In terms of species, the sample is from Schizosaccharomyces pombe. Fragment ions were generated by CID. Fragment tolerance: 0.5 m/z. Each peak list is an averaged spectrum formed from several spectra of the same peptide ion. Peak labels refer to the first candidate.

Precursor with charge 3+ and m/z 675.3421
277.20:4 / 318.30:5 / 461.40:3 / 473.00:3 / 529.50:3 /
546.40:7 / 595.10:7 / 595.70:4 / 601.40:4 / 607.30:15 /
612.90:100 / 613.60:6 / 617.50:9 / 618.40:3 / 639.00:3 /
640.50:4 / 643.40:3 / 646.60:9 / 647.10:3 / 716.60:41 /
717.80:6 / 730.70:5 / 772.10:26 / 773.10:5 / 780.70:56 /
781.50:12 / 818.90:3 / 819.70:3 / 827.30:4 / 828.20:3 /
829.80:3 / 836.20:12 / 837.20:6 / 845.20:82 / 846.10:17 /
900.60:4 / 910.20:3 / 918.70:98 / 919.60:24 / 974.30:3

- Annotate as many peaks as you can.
  612.90 y16^3
918.70 y16^2
845.20 y15^2
780.70 y14^2
716.60 y13^2
836.20 y15-H2O^2 or b7
617.50 y6
646.60 y17^3
595.10 y11^2
730.70 y7
318.30 b3-H2O
529.50 y10^2
618.40 y6+i
461.40 y4
473.00 y9^2
829.80 y8

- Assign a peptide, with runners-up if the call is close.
  STFEQNEMIDVIGVTRGK
Confidence: 0.99
Close rivals: none found

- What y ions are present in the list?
  y4, y6, y7, y8, y9, y10, y11, y13, y14, y15, y16 and y17.

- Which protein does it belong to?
  Large ribosomal subunit protein uL3A (rpl301, P40372), residues 207 to 224; the same sequence is also encoded elsewhere (other genes: 1).

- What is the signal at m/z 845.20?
  Assignment for m/z 845.20: y15^2, i.e. the last 15 residues (EQNEMIDVIGVTRGK), charge 2+.

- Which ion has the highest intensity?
  The peak at m/z 612.90 comes from y16^3, that is, the last 16 residues (FEQNEMIDVIGVTRGK), charge 3+.